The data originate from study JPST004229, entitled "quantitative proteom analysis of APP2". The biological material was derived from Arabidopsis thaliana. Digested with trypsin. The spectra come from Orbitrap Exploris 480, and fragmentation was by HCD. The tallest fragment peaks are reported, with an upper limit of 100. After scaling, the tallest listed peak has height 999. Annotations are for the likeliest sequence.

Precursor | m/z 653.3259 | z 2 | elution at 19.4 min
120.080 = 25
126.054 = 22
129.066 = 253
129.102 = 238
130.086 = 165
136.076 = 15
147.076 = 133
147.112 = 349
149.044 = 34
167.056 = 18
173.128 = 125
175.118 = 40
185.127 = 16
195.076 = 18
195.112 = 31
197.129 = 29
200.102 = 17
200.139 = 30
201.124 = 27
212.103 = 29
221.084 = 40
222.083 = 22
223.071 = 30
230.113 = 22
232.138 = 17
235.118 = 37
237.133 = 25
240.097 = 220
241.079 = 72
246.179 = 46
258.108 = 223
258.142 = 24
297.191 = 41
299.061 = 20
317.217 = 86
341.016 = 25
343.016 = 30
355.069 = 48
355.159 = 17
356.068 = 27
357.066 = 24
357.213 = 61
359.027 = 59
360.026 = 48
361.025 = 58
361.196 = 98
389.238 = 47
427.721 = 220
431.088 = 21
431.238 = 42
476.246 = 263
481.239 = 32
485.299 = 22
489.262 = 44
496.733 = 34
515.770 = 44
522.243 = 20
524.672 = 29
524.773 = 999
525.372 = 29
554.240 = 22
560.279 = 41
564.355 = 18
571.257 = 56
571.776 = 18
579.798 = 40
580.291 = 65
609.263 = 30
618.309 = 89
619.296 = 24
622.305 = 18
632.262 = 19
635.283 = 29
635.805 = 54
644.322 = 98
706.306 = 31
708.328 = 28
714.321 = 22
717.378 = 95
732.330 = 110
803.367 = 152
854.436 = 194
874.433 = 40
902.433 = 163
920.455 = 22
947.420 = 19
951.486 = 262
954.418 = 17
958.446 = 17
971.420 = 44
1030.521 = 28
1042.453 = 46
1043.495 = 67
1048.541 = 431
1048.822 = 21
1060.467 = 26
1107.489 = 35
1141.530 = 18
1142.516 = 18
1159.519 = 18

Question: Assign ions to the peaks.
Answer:
147.112,y1 +K
246.179,y2 +V
317.217,y3 +A
489.262,y5 +GD
618.309,y6 +E
717.378,y7 +V
854.436,y8 +H
427.721,y8++
951.486,y9 +P
476.246,y9++
1048.541,y10 +P
524.773,y10++
258.108,b2 +EQ
355.159,b3 +P
1060.467,b10
129.102,y1-H2O
130.086,y1-NH3
1030.521,y10-H2O
515.770,y10-H2O++
579.798,y11-H2O++
580.291,y11-NH3++
240.097,b2-H2O
241.079,b2-NH3
571.257,b5-H2O
971.420,b9-H2O
1042.453,b10-H2O
1141.530,b11-H2O
1142.516,b11-NH3
230.113,a2
644.322,parent-H2O++
195.112,int PP
235.118,int PH
237.133,int HV
431.238,int PPHV
560.279,int PPHVE

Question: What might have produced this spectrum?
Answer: EQPPHVEGDAVK
Match probability: 0.99
Close rivals: none

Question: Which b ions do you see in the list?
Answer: b2, b3 and b10.

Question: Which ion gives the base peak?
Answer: Assignment for m/z 524.773: y10++, i.e. the last 10 residues (PPHVEGDAVK), charge 2+.

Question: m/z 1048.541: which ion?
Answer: Ion: y10. m/z: 1048.541. Corresponds to the last 10 residues (PPHVEGDAVK), charge 1+.

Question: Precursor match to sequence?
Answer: +0.9 ppm, based on a calculated m/z of 653.3253.